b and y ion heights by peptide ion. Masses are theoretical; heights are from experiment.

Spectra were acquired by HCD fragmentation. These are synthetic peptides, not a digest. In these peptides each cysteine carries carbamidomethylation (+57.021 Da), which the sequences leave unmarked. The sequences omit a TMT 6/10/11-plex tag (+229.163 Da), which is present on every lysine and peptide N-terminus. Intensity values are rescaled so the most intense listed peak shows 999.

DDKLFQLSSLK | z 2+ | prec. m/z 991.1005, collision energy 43
345.197 ; intensité 410 "b1"
376.276 ; intensité 929 "y1"
460.224 ; intensité 999 "b2"
489.360 ; intensité 290 "y2"
539.321 ; intensité 110 "b5++"
576.392 ; intensité 280 "y3"
603.350 ; intensité 210 "b6++"
659.892 ; intensité 50 "b7++"
663.424 ; intensité 350 "y4"
703.408 ; intensité 40 "b8++"
761.492 ; intensité 80 "y9++"
776.508 ; intensité 180 "y5"
817.482 ; intensité 509 "b3"
819.006 ; intensité 40 "y10++"
904.567 ; intensité 110 "y6"
930.566 ; intensité 270 "b4"
1051.635 ; intensité 110 "y7"
1077.635 ; intensité 230 "b5"
1164.719 ; intensité 50 "y8"
1205.693 ; intensité 250 "b6"
1318.777 ; intensité 60 "b7"
1405.809 ; intensité 30 "b8"

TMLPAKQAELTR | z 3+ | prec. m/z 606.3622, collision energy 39
175.119 ; intensité 829 "y1"
276.167 ; intensité 100 "y2"
331.218 ; intensité 649 "b1"
389.251 ; intensité 310 "y3"
462.258 ; intensité 999 "b2"
518.293 ; intensité 70 "y4"
537.827 ; intensité 50 "y7++"
550.849 ; intensité 320 "b6++"
573.346 ; intensité 30 "y8++"
575.342 ; intensité 879 "b3"
589.330 ; intensité 160 "y5"
614.878 ; intensité 280 "b7++"
621.872 ; intensité 400 "y9++"
650.397 ; intensité 200 "b8++"
672.395 ; intensité 50 "b4"
678.414 ; intensité 100 "y10++"
714.918 ; intensité 280 "b9++"
717.389 ; intensité 160 "y6"
743.432 ; intensité 140 "b5"
743.934 ; intensité 90 "y11++"
771.460 ; intensité 40 "b10++"
1074.647 ; intensité 60 "y7"
1145.684 ; intensité 80 "y8"
1242.737 ; intensité 420 "y9"
1355.821 ; intensité 50 "y10"

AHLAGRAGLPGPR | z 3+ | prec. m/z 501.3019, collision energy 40
175.119 ; intensité 569 "y1"
213.627 ; intensité 90 "y4++"
219.637 ; intensité 160 "b2++"
272.172 ; intensité 80 "y2"
276.179 ; intensité 140 "b3++"
301.207 ; intensité 320 "b1"
311.697 ; intensité 80 "b4++"
329.193 ; intensité 90 "y3"
340.208 ; intensité 20 "b5++"
412.248 ; intensité 20 "y8++"
418.259 ; intensité 150 "b6++"
426.246 ; intensité 589 "y4"
438.266 ; intensité 999 "b2"
440.759 ; intensité 20 "y9++"
453.777 ; intensité 20 "b7++"
476.278 ; intensité 90 "y10++"
482.288 ; intensité 240 "b8++"
532.820 ; intensité 110 "y11++"
538.830 ; intensité 360 "b9++"
539.330 ; intensité 260 "y5"
551.350 ; intensité 170 "b3"
587.356 ; intensité 80 "b10++"
596.352 ; intensité 250 "y6"
601.349 ; intensité 220 "y12++"
615.867 ; intensité 380 "b11++"
622.387 ; intensité 110 "b4"
664.393 ; intensité 120 "b12++"
667.389 ; intensité 380 "y7"
679.409 ; intensité 70 "b5"
906.547 ; intensité 20 "b7"
951.548 ; intensité 30 "y10"
963.569 ; intensité 20 "b8"
1076.653 ; intensité 50 "b9"

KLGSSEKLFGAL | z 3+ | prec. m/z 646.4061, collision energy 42
132.102 ; intensité 650 "y1"
203.139 ; intensité 428 "y2"
260.160 ; intensité 95 "y3"
294.218 ; intensité 999 "b1++"
350.760 ; intensité 412 "b2++"
379.270 ; intensité 555 "b3++"
407.229 ; intensité 79 "y4"
422.786 ; intensité 349 "b4++"
466.302 ; intensité 254 "b5++"
520.313 ; intensité 16 "y5"
530.824 ; intensité 825 "b6++"
587.428 ; intensité 397 "b1"
700.512 ; intensité 79 "b2"
709.453 ; intensité 301 "b7++"
757.534 ; intensité 79 "b3"
765.995 ; intensité 143 "b8++"
839.529 ; intensité 79 "b9++"
844.566 ; intensité 79 "b4"
868.040 ; intensité 111 "b10++"
877.571 ; intensité 159 "y6"
931.598 ; intensité 63 "b5"
1006.613 ; intensité 63 "y7"
1060.640 ; intensité 222 "b6"
1093.646 ; intensité 63 "y8"
1180.677 ; intensité 48 "y9"
1237.699 ; intensité 127 "y10"
1350.783 ; intensité 95 "y11"

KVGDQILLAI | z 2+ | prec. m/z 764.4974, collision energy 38
132.102 ; intensité 20 "y1"
203.139 ; intensité 40 "y2"
493.805 ; intensité 819 "b5++"
550.347 ; intensité 999 "b6++"
587.428 ; intensité 30 "b1"
606.889 ; intensité 869 "b7++"
663.431 ; intensité 180 "b8++"
698.950 ; intensité 40 "b9++"
858.545 ; intensité 40 "b4"
986.604 ; intensité 50 "b5"
1099.688 ; intensité 40 "b6"
1212.772 ; intensité 30 "b7"

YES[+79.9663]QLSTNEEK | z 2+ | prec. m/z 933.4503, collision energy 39
376.276 ; intensité 999 "y1"
393.234 ; intensité 819 "b1"
505.318 ; intensité 509 "y2"
522.276 ; intensité 819 "b2"
634.361 ; intensité 320 "y3"
748.404 ; intensité 220 "y4"
849.452 ; intensité 260 "y5"
936.484 ; intensité 440 "y6"
1049.568 ; intensité 140 "y7"
1177.626 ; intensité 50 "y8"

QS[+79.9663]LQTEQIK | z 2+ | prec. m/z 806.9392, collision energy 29
358.229 ; intensité 719 "b1"
376.276 ; intensité 999 "y1"
489.360 ; intensité 300 "y2"
525.227 ; intensité 150 "b2"
617.418 ; intensité 380 "y3"
638.311 ; intensité 40 "b3"
746.461 ; intensité 290 "y4"
766.370 ; intensité 220 "b4"
847.509 ; intensité 350 "y5"
975.567 ; intensité 250 "y6"
996.460 ; intensité 30 "b6"
1088.651 ; intensité 360 "y7"
1124.519 ; intensité 80 "b7"
1237.603 ; intensité 100 "b8"
1255.650 ; intensité 80 "y8"

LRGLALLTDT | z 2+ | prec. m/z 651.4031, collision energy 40
120.066 ; intensité 220 "y1"
235.092 ; intensité 220 "y2"
336.140 ; intensité 50 "y3"
343.254 ; intensité 80 "b1"
370.753 ; intensité 470 "b5++"
427.295 ; intensité 999 "b6++"
483.837 ; intensité 549 "b7++"
499.355 ; intensité 40 "b2"
534.361 ; intensité 190 "b8++"
556.377 ; intensité 80 "b3"
591.874 ; intensité 669 "b9++"
669.461 ; intensité 70 "b4"
740.498 ; intensité 400 "b5"
853.582 ; intensité 649 "b6"
966.666 ; intensité 150 "b7"
1182.741 ; intensité 60 "b9"

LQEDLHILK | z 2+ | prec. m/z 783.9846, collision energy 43
343.254 ; intensité 350 "b1"
376.276 ; intensité 589 "y1"
471.313 ; intensité 210 "b2"
483.266 ; intensité 40 "b6++"
489.360 ; intensité 490 "y2"
600.355 ; intensité 130 "b3"
602.444 ; intensité 230 "y3"
715.382 ; intensité 999 "b4"
739.503 ; intensité 150 "y4"
828.466 ; intensité 380 "b5"
852.587 ; intensité 70 "y5"
965.525 ; intensité 270 "b6"
967.614 ; intensité 30 "y6"
1078.609 ; intensité 40 "b7"
1191.693 ; intensité 20 "b8"

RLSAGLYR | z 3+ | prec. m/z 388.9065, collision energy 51
175.119 ; intensité 999 "y1"
193.639 ; intensité 270 "b1++"
250.181 ; intensité 60 "b2++"
293.697 ; intensité 120 "b3++"
329.216 ; intensité 40 "b4++"
338.182 ; intensité 280 "y2"
357.727 ; intensité 70 "b5++"
386.271 ; intensité 80 "b1"
414.269 ; intensité 20 "b6++"
451.266 ; intensité 50 "y3"
499.355 ; intensité 10 "b2"
508.288 ; intensité 170 "y4"
579.325 ; intensité 60 "y5"
586.387 ; intensité 50 "b3"
657.424 ; intensité 70 "b4"
666.357 ; intensité 70 "y6"
714.446 ; intensité 50 "b5"
779.441 ; intensité 20 "y7"